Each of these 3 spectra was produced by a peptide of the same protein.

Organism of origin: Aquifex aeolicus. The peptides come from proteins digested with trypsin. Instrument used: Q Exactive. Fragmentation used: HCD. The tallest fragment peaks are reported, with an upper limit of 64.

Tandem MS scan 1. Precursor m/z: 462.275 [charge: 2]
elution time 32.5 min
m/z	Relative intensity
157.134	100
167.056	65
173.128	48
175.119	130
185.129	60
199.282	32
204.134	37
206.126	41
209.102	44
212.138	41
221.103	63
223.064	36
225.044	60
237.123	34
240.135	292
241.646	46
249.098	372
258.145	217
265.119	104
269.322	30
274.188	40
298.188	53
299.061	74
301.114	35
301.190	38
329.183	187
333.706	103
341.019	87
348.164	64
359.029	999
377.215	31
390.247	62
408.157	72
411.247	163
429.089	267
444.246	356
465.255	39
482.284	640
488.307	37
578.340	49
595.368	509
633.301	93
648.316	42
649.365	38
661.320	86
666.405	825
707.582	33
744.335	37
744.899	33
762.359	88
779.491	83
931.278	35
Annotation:
666.405 y6+
482.284 y4+
595.368 y5+
240.135 b3-H2O+
258.145 b3+
329.183 b4+
411.247 y3+
175.119 y1+
333.706 y6++
157.134 int(IA-CO)
779.491 y7+
390.247 y7++
185.129 int(IA)
298.188 y5++
578.340 y5-NH3+
241.646 y4++
209.102 int(AH)
274.188 y2+
465.255 y4-NH3+
301.190 a4+
Shortlist:
  GSIAIAHVR [very high, 99%]

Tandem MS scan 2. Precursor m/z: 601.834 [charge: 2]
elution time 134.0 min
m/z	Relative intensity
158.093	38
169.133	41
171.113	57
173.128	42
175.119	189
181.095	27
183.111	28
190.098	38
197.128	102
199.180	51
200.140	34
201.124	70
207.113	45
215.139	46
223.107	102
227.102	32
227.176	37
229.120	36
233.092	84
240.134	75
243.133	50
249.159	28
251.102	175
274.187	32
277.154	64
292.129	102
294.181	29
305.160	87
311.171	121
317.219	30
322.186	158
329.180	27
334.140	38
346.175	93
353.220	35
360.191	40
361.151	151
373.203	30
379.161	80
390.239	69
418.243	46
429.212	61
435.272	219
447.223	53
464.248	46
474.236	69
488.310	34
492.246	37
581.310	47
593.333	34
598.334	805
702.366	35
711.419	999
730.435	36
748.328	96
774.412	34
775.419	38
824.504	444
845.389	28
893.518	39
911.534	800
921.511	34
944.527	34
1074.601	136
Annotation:
711.419 y5+
598.334 y4+
911.534 y7+
824.504 y6+
435.272 y3+
175.119 y1+
251.102 int(YS)
322.186 y2+
361.151 b4-H2O+
1074.601 y8+
292.129 b3+
223.107 int(YS-CO)
305.160 y2-NH3+
233.092 int(YS-H2O)
379.161 b4+
201.124 int(SL)
390.239 int(LIY)
474.236 b5-H2O+
277.154 int(IY)
199.180 int(LI-CO)
581.310 y4-NH3+
464.248 a5+
418.243 y3-NH3+
173.128 int(SL-CO)
893.518 y7-H2O+
158.093 y1-NH3+
492.246 b5+
227.176 int(LI)
249.159 int(IY-CO)
183.111 int(SL-H2O)
Shortlist:
  GAYSLIYLFR [very high, 99%]

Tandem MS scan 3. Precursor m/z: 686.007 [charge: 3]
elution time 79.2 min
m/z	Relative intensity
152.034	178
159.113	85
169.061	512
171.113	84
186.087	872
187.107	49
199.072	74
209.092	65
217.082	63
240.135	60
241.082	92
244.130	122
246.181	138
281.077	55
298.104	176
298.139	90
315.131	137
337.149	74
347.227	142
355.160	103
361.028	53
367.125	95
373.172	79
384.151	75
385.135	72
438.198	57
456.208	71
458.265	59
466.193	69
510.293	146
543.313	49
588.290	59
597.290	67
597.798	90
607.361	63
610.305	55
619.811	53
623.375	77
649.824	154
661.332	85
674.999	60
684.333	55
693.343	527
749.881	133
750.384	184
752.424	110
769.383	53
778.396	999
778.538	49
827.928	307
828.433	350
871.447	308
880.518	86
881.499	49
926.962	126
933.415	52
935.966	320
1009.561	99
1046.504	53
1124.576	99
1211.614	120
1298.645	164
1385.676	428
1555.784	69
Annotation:
778.396 y14++
186.087 b2+
693.343 y12++
169.061 b2-NH3+
1385.676 y12+
828.433 y15++ M+1
935.966 y17++
871.447 y16++
827.928 y15++
750.384 y13++ M+1
298.104 b3-NH3+
1298.645 y11+
649.824 y11++
510.293 y4+
347.227 y3+
246.181 y2+
315.131 b3+
749.881 y13++
926.962 y17-H2O++
244.130 int(SVG)
1211.614 y10+
752.424 y6+
355.160 int(DEK-H2O)
1009.561 y8+
1124.576 y9+
597.798 y10-NH3++
880.518 y7+
159.113 int(SV-CO)
171.113 int(GI)
373.172 int(DEK)
623.375 y5+
384.151 b4-H2O+
199.072 int(ES-H2O)
385.135 b4-NH3+
1555.784 y14+
217.082 int(ES)
684.333 y12-H2O++
769.383 y14-H2O++
187.107 int(SV)
Shortlist:
  GQESVGISSSDEKEIYTVK [very high, 99%]

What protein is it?
Amidophosphoribosyltransferase (purF, O67236).

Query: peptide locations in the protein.
GQESVGISSSDEKEIYTVK (28-46), GSIAIAHVR (65-73), GAYSLIYLFR (168-177).

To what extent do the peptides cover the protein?
Covered: 38 of 465 residues = 8%.